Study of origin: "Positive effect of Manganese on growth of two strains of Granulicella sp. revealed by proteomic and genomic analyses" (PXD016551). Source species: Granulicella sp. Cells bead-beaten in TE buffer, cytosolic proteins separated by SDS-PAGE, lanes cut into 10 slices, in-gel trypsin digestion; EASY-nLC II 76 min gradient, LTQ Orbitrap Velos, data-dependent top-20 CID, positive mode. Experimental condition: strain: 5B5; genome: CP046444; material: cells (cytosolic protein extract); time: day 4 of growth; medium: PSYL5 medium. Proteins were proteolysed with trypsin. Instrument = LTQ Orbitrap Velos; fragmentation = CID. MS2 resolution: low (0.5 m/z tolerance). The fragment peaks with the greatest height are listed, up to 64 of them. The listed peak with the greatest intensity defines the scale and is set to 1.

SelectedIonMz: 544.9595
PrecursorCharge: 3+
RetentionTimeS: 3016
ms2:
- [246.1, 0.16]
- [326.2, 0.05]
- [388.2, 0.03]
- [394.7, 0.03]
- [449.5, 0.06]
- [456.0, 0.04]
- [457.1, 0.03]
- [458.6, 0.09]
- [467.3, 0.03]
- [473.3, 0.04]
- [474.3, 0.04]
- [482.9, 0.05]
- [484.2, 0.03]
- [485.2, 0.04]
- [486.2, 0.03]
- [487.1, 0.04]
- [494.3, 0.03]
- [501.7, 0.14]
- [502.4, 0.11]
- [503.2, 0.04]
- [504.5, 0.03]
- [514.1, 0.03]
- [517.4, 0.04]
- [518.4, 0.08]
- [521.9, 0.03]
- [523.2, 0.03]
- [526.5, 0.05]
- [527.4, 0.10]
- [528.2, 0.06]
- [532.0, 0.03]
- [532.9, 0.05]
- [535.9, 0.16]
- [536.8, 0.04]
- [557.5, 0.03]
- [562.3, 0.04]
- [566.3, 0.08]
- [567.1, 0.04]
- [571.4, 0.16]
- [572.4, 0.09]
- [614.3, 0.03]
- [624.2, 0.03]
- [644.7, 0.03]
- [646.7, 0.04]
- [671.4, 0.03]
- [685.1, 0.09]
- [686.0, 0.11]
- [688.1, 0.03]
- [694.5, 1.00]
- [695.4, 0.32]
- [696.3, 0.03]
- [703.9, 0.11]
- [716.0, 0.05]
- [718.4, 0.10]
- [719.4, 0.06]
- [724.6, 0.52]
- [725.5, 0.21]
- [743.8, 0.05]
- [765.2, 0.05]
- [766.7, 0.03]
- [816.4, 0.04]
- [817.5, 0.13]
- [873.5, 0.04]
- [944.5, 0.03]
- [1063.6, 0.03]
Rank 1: GKSNDEGKVFPLDVK
How sure: 99%
Calculated monoisotopic mass: 1631.8519 Da
Matched intensity: 47%
Protein match: Co-chaperonin GroES (groES, A0A4Q0T2Y8)
Location: 48-62
Measured neutral mass: 1631.857 Da
Order not shown by the fragments: G1-K2, S3-D5, P11-D13, V14-K15
Marked peaks: 246.1 y2; 458.6 b9²⁺; 473.3 y8²⁺; 484.2 b5-H2O; 485.2 b5-NH3; 501.7 y9²⁺; 566.3 y10²⁺; 571.4 y5; 694.5 b13²⁺; 718.4 y6; 719.4 y6 iso1; 724.6 y13²⁺; 816.4 b8; 817.5 y7